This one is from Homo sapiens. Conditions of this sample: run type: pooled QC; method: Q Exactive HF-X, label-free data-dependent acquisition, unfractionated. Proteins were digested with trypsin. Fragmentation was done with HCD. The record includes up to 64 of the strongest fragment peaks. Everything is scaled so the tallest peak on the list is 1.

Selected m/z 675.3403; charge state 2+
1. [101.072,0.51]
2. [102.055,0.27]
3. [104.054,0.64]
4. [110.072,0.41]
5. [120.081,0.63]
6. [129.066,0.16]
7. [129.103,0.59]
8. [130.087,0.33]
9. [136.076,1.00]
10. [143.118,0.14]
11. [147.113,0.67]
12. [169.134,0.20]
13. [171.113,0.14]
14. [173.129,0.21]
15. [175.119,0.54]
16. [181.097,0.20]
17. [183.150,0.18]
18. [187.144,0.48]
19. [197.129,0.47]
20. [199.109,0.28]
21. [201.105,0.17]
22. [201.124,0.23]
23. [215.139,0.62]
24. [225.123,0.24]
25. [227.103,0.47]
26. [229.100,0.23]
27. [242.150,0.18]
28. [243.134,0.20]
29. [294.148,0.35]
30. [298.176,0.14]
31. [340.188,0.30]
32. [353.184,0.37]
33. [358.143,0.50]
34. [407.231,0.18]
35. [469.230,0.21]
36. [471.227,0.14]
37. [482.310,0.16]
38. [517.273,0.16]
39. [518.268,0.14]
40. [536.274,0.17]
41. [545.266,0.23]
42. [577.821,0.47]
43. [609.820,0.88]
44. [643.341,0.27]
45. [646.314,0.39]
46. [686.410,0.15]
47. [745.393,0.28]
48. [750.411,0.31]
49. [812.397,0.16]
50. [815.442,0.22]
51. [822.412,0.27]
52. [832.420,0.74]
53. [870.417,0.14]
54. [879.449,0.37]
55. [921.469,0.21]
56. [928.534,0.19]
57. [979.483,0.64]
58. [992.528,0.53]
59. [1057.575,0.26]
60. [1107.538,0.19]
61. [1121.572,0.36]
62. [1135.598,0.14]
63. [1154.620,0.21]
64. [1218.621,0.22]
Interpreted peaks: y1 = 147.113, y2 = 294.148, y3 = 407.231, y4 = 536.274, y6 = 750.411, y7 = 879.449, y8 = 992.528, y9 = 1121.572, y10 = 1218.621, y10^2 = 609.820, b2 = 229.100, b3 = 358.143, b4 = 471.227, y1-18 = 129.103, y1-17 = 130.087, y4-18 = 518.268, y6-64 = 686.410, y8-64 = 928.534, y9-64 = 1057.575, y10-64^2 = 577.821, a2 = 201.105, prec-64^2 = 643.341, int. PEL = 340.188, int. PELE = 469.230, immonium E = 102.055, immonium M = 104.054
Candidate peptides:
#1 MPELETLEIM[Oxidation]K - 99%
Monoisotopic mass: 1348.6618 Da; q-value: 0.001; Protein: Pyruvate dehydrogenase phosphatase regulatory subunit, mitochondrial (PDPR, Q8NCN5); Taxon: Homo sapiens; Order not fixed by the main ion series: T6-L7